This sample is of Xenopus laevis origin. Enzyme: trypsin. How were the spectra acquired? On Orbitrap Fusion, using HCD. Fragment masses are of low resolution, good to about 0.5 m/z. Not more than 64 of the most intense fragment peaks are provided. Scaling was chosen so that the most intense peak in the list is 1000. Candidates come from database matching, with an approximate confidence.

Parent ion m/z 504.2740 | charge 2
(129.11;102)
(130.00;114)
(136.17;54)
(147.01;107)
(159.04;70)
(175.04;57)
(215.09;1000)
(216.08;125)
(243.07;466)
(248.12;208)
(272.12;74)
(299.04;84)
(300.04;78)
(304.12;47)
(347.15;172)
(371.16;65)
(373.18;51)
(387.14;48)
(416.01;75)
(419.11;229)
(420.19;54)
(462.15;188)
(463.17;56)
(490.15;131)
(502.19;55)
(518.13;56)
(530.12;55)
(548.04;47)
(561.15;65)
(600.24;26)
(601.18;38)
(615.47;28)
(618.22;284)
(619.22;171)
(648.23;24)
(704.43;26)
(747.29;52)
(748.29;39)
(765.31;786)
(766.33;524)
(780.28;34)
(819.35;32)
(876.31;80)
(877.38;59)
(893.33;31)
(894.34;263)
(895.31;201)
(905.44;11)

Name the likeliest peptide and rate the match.
  IEFGVDVTK, probability 0.99

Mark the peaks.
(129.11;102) [?]
(130.00;114) [y1-NH3]
(136.17;54) [?]
(147.01;107) [y1]
(159.04;70) [?]
(175.04;57) [?]
(215.09;1000) [a2]
(216.08;125) [?]
(243.07;466) [b2]
(248.12;208) [y2]
(272.12;74) [?]
(299.04;84) [?]
(300.04;78) [?]
(304.12;47) [?]
(347.15;172) [y3]
(371.16;65) [?]
(373.18;51) [?]
(387.14;48) [?]
(416.01;75) [?]
(419.11;229) [a4]
(420.19;54) [?]
(462.15;188) [y4]
(463.17;56) [y4 13C]
(490.15;131) [?]
(502.19;55) [?]
(518.13;56) [?]
(530.12;55) [?]
(548.04;47) [?]
(561.15;65) [y5]
(600.24;26) [y6-H2O]
(601.18;38) [y6-NH3]
(615.47;28) [?]
(618.22;284) [y6]
(619.22;171) [?]
(648.23;24) [?]
(704.43;26) [?]
(747.29;52) [y7-H2O]
(748.29;39) [?]
(765.31;786) [y7]
(766.33;524) [?]
(780.28;34) [?]
(819.35;32) [?]
(876.31;80) [y8-H2O]
(877.38;59) [?]
(893.33;31) [?]
(894.34;263) [y8]
(895.31;201) [?]
(905.44;11) [?]